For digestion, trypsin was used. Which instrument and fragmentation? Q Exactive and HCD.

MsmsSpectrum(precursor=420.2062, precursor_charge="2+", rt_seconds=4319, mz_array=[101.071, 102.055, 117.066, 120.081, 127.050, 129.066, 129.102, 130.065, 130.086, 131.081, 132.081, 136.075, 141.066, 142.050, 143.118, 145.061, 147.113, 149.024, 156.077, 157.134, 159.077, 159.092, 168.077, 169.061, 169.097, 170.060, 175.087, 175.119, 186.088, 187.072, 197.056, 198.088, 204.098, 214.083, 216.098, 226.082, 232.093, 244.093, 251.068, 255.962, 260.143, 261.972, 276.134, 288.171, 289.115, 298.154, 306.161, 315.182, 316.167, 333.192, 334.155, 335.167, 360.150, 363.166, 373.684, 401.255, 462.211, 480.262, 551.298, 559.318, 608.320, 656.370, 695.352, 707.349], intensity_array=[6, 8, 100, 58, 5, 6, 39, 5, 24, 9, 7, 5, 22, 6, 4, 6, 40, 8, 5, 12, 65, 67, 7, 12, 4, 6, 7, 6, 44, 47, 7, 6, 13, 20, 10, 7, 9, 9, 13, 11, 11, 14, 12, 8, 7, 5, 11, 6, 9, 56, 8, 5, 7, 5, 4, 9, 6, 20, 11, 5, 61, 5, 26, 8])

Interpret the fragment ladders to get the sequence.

The precursor at m/z 420.2062 with charge 2+ has a neutral mass of 838.398 Da.

y-ion ladder, read starting at the C-terminus, from H2O plus a proton (19.018):
y1 147.113: +128.095 = K
y2 333.192: +186.079 = W
y3 480.262: +147.070 = F
y4 551.298: +71.036 = A
y5 608.320: +57.022 = G
y6 695.352: +87.032 = S
Final y -> MH+: 144.05 = S with the terminal +57.02

Take a proton (1.007) as the start and read the b series from the N-terminus:
b1 145.061: +144.054 = S with the terminal +57.02
b2 232.093: +87.032 = S
b3 289.115: +57.022 = G
b4 360.150: +71.035 = A
Subtract the last b ion from the whole peptide (MH+, less water): 461.24 = residues left unassigned

The match is [Carbamidomethyl]-SSGAFWK (calculated mass 838.397 Da).

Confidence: strong, 85%
Marked peaks:
mz,ion
101.071,GA-CO internal
117.066,a1
120.081,F immonium
129.066,GA internal
129.102,y1-H2O
130.086,y1-NH3
145.061,b1
147.113,y1
159.092,W immonium
198.088,SGA-H2O internal
204.098,a2
214.083,b2-H2O
216.098,SGA internal
232.093,b2
276.134,GAF internal
289.115,b3
306.161,FW-CO internal
315.182,y2-H2O
316.167,y2-NH3
333.192,y2
334.155,FW internal
360.150,b4
363.166,SGAF internal
462.211,GAFW internal
480.262,y3
551.298,y4
608.320,y5
695.352,y6